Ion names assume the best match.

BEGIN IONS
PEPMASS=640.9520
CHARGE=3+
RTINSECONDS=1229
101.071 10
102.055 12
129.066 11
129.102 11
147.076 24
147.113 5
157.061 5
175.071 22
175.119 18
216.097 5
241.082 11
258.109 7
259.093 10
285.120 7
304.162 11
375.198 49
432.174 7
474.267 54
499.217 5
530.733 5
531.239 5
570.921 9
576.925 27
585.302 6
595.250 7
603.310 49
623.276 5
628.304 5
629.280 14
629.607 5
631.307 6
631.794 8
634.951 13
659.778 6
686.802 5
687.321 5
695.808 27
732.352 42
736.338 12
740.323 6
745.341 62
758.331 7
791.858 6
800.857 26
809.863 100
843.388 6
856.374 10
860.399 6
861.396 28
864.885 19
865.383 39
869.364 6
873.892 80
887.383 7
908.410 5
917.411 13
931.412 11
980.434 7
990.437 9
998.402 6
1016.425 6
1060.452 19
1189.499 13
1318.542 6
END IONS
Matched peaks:
175.12  y1 +R
304.16  y2 +E
375.20  y3 +A
474.27  y4 +V
603.31  y5 +E
732.35  y6 +E
861.40  y7 +E
990.44  y8 +E
695.81  y11++ +RDE
745.34  y12++ +V
809.86  y13++ +E
873.89  y14++ +Q
917.41  y15++ +S
175.07  b2 +SS
432.17  b4 +QE
531.24  b5 +V
931.41  b8 +RDE
1060.45  b9 +E
530.73  b9++
1189.50  b10 +E
595.25  b10++
1318.54  b11 +E
659.78  b11++
585.30  y5-H2O
843.39  y7-H2O
686.80  y11-H2O++
736.34  y12-H2O++
800.86  y13-H2O++
864.89  y14-H2O++
865.38  y14-NH3++
908.41  y15-H2O++
157.06  b2-H2O
285.12  b3-H2O
147.08  a2
634.95  precursor-H2O+++
216.10  SQ internal
241.08  EE-H2O internal
258.11  QE internal
259.09  EE internal
101.07  immonium Q
102.06  immonium E
Assignment: SSQEVRDEEEEEVAER
Match confidence: 99%
Chemical formula: C75H121N23O36
Precursor mass error: -0.1 ppm
Explained intensity: 83%
Backbone bonds with an ion: 13 of 15
Neutral mass: 1919.834 Da
Order not fixed by the main ion series: R6-E8

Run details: Experimental condition: run type: standard. Fragmentation was carried out by HCD. These are synthetic peptides, not a digest.